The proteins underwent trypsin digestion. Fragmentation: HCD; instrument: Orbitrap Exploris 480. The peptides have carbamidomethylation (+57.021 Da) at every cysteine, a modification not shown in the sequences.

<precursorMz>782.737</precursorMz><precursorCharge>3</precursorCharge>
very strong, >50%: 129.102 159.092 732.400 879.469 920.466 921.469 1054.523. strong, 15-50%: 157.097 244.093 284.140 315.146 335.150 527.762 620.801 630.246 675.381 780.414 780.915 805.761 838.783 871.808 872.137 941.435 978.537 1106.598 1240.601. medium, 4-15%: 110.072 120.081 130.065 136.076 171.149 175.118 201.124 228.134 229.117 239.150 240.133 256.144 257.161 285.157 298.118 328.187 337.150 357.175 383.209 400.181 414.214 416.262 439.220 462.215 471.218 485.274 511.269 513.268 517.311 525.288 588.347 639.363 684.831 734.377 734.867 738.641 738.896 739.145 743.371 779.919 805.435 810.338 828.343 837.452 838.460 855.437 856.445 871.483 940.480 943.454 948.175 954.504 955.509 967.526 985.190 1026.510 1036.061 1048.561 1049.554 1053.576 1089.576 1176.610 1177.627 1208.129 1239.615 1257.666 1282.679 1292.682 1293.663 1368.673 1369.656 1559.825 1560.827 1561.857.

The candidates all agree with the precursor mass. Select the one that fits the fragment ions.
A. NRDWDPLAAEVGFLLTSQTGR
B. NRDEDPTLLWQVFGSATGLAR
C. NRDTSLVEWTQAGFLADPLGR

Choice B, NRDEDPTLLWQVFGSATGLAR. Matched b and y ions: 1 for A, 20 for B and 1 for C.

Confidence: very high
Ion assignments: immonium F 120.081, immonium W 159.092, y1 175.118, WQV internal 414.214, y4 416.262, b8-H2O++ 462.215, b8++ 471.218, y5 517.311, b9++ 527.762, y6 588.347, b10++ 620.801, b5 630.246, y7 675.381, b11++ 684.831, y8 732.400, b7-H2O 810.338, b7 828.343, y9 879.469, b8 941.435, y10 978.537, b9 1054.523, y11-NH3 1089.576, y11 1106.598, b10 1240.601, y12 1292.682, b11 1368.673